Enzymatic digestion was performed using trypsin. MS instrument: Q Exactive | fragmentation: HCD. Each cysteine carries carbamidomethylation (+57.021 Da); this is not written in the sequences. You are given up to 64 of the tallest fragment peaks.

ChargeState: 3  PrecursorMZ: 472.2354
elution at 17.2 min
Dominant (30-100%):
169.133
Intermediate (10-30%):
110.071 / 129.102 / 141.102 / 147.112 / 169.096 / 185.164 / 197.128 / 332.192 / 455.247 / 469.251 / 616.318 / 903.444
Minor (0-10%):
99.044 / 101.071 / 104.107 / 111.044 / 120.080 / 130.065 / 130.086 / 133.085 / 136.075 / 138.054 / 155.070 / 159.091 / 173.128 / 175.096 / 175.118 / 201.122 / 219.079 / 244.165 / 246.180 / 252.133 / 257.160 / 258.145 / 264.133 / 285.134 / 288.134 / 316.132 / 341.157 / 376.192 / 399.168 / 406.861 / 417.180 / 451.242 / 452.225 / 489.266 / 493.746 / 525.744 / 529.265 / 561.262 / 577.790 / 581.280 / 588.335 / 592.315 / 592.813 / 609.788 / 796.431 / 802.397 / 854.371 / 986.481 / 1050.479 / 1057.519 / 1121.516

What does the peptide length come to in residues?
The peptide has 12 residues.

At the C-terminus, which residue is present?
Lysine, K.

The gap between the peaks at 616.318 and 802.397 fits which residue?
The gap is 186.079, which matches tryptophan (W), residue mass 186.079.

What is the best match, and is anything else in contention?
#1 PVPAM[+15.9949]TWFHGQK | secure, 99%

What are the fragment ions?
147.112 y1; 332.192 y3; 469.251 y4; 616.318 y5; 802.397 y6; 903.444 y7; 452.225 y7^2; 1050.479 y8; 525.744 y8^2; 1121.516 y9; 561.262 y9^2; 609.788 y10^2; 406.861 y10^3; 197.128 b2; 129.102 y1-H2O; 130.086 y1-NH3; 257.160 y2-H2O; 258.145 y2-NH3; 451.242 y4-H2O; 986.481 y8-CH4SO; 493.746 y8-CH4SO^2; 1057.519 y9-CH4SO; 529.265 y9-CH4SO^2; 577.790 y10-CH4SO^2; 169.133 a2; 141.102 internal PA-CO; 169.096 internal PA; 219.079 internal AM[+15.9949]; 285.134 internal FH; 288.134 internal TW; 316.132 internal PAM[+15.9949]; 417.180 internal PAM[+15.9949]T; 101.071 imm. Q; 110.071 imm. H; 120.080 imm. F; 159.091 imm. W